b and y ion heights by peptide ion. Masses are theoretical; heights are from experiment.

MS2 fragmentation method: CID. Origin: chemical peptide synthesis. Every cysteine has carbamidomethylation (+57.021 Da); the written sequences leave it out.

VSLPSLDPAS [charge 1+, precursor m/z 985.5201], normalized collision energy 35
389.167, 30 y(4)
397.245, 10 b(4)
484.277, 20 b(5)
502.251, 30 y(5)
597.361, 100 b(6)
686.336, 999 y(7)
712.388, 689 b(7)
799.420, 340 y(8)
809.440, 10 b(8)
880.477, 589 b(9)

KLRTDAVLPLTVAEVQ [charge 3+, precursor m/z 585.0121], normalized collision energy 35
246.145, 105 y(2)
392.737, 53 b(7)++
446.225, 79 y(4)
449.279, 158 b(8)++
545.293, 26 y(5)
554.348, 26 b(10)++
604.872, 53 b(11)++
646.341, 26 y(6)
654.406, 158 b(12)++
689.924, 105 b(13)++
754.446, 657 b(14)++
803.980, 999 b(15)++
856.477, 79 y(8)

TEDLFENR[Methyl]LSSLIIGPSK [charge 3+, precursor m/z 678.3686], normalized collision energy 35
231.098, 90 b(2)
331.198, 50 y(3)
346.124, 150 b(3)
388.219, 190 y(4)
459.209, 80 b(4)
501.303, 230 y(5)
510.243, 140 b(8)++
566.785, 130 b(9)++
592.872, 90 y(11)++
606.277, 60 b(5)
610.301, 80 b(10)++
614.387, 190 y(6)
649.893, 270 y(12)++
653.817, 100 b(11)++
710.359, 90 b(12)++
714.414, 160 y(13)++
727.471, 50 y(7)
735.320, 20 b(6)
766.901, 200 b(13)++
787.949, 639 y(14)++
814.503, 170 y(8)
823.443, 200 b(14)++
844.491, 250 y(15)++
851.954, 60 b(15)++
900.481, 20 b(16)++
901.535, 999 y(9)
943.997, 30 b(17)++
966.525, 30 y(17)++
1014.619, 60 y(10)
1019.479, 20 b(8)

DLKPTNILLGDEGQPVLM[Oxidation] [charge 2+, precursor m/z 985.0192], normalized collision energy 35
279.137, 50 y(2)
357.213, 10 b(3)
475.258, 809 y(4)
555.314, 40 b(5)
603.317, 20 y(5)
660.339, 50 y(6)
669.357, 40 b(6)
683.864, 40 b(13)++
747.894, 20 b(14)++
782.441, 220 b(7)
789.381, 110 y(7)
796.420, 100 b(15)++
845.954, 120 b(16)++
870.964, 200 y(16)++
895.525, 290 b(8)
902.496, 410 b(17)++
904.408, 90 y(8)
927.506, 70 y(17)++
961.430, 659 y(9)
1008.609, 500 b(9)
1065.630, 80 b(10)
1074.514, 340 y(10)
1180.657, 180 b(11)
1187.598, 280 y(11)
1300.682, 40 y(12)
1309.700, 140 b(12)
1366.721, 60 b(13)
1414.725, 20 y(13)
1494.780, 999 b(14)
1612.825, 230 y(15)
1690.901, 290 b(16)
1803.985, 30 b(17)

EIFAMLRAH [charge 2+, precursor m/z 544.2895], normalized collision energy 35
156.077, 100 y(1)
227.114, 128 y(2)
243.134, 200 b(2)
248.653, 29 y(4)++
314.173, 86 y(5)++
349.692, 143 y(6)++
383.215, 357 y(3)
390.202, 185 b(3)
423.226, 999 y(7)++
431.236, 143 b(7)++
461.239, 342 b(4)
466.755, 86 b(8)++
479.768, 214 y(8)++
496.299, 828 y(4)
592.280, 128 b(5)
627.340, 799 y(5)
698.377, 657 y(6)
705.364, 100 b(6)
845.445, 842 y(7)
861.465, 243 b(7)
932.502, 557 b(8)

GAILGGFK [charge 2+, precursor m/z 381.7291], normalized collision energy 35
129.066, 100 b(2)
147.113, 10 y(1)
242.150, 400 b(3)
317.700, 849 y(6)++
351.203, 90 y(3)
353.218, 20 y(7)++
355.234, 490 b(4)
408.224, 999 y(4)
412.255, 70 b(5)
521.308, 889 y(5)
616.345, 20 b(7)
634.392, 569 y(6)

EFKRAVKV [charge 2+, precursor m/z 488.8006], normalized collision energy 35
246.181, 127 y(2)
350.745, 48 y(6)++
366.214, 95 b(6)++
416.287, 32 y(4)
424.279, 396 y(7)++
430.261, 999 b(7)++
572.388, 48 y(5)
632.352, 16 b(5)
700.483, 48 y(6)
731.420, 174 b(6)
859.515, 16 b(7)

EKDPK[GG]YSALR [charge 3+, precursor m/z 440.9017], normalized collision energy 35
175.119, 40 y(1)
223.640, 50 y(4)++
258.145, 20 b(2)
288.203, 110 y(2)
305.171, 150 y(5)++
356.685, 90 b(5)++
359.240, 300 y(3)
373.172, 170 b(3)
426.240, 130 y(6)++
446.272, 609 y(4)
470.225, 20 b(4)
474.767, 999 y(7)++
481.733, 20 b(7)++
517.251, 20 b(8)++
532.280, 90 y(8)++
596.328, 20 y(9)++
609.336, 430 y(5)

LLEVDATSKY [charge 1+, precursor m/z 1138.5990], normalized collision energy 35
356.218, 110 b(3)
397.208, 250 y(3)
455.286, 160 b(4)
498.256, 559 y(4)
569.293, 939 y(5)
570.313, 290 b(5)
641.350, 420 b(6)
684.320, 579 y(6)
742.398, 509 b(7)
783.388, 689 y(7)
829.430, 539 b(8)
912.431, 470 y(8)
957.525, 999 b(9)
1025.515, 80 y(9)